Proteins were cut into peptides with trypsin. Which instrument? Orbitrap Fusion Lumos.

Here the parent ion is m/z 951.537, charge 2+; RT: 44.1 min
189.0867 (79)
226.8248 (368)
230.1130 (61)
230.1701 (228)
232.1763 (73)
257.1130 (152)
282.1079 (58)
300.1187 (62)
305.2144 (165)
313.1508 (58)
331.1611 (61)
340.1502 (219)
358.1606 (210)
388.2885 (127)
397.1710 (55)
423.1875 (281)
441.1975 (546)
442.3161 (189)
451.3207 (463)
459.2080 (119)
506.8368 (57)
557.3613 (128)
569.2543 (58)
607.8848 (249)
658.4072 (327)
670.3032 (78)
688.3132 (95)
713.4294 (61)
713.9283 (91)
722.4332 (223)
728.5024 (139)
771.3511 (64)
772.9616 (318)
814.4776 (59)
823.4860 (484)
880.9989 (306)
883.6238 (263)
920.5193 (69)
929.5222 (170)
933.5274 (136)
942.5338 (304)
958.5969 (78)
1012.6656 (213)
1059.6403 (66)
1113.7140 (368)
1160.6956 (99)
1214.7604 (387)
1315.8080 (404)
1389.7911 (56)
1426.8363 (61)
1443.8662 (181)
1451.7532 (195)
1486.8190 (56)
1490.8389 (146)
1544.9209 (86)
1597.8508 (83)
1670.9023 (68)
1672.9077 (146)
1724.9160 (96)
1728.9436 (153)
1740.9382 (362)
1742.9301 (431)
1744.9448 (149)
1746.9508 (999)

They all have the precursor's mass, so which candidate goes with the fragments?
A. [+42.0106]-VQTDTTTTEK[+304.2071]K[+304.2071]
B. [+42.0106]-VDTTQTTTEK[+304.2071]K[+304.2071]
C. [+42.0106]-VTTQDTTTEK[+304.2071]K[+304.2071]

B = [+42.0106]-VDTTQTTTEK[+304.2071]K[+304.2071].

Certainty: 99%
Peak labels: 230.1130 (internal TQ), 257.1130 (b2), 305.2144 (cleaved tag), 313.1508 (internal TTQ-H2O), 331.1611 (internal TTQ), 340.1502 (b3-H2O), 358.1606 (b3), 441.1975 (b4-H2O), 451.3207 (y1), 459.2080 (b4), 569.2543 (b5-H2O), 607.8848 (y5²⁺), 658.4072 (y6²⁺), 670.3032 (b6-H2O), 688.3132 (b6), 713.4294 (y7-H2O²⁺), 713.9283 (y7-NH3²⁺), 722.4332 (y7²⁺), 771.3511 (b7-H2O), 772.9616 (y8²⁺), 814.4776 (y9-H2O²⁺), 823.4860 (y9²⁺), 880.9989 (y10²⁺), 883.6238 (y2), 942.5338 (p-H2O²⁺), 1012.6656 (y3), 1113.7140 (y4), 1214.7604 (y5), 1315.8080 (y6), 1426.8363 (y7-NH3), 1443.8662 (y7), 1451.7532 (b10), 1544.9209 (y8)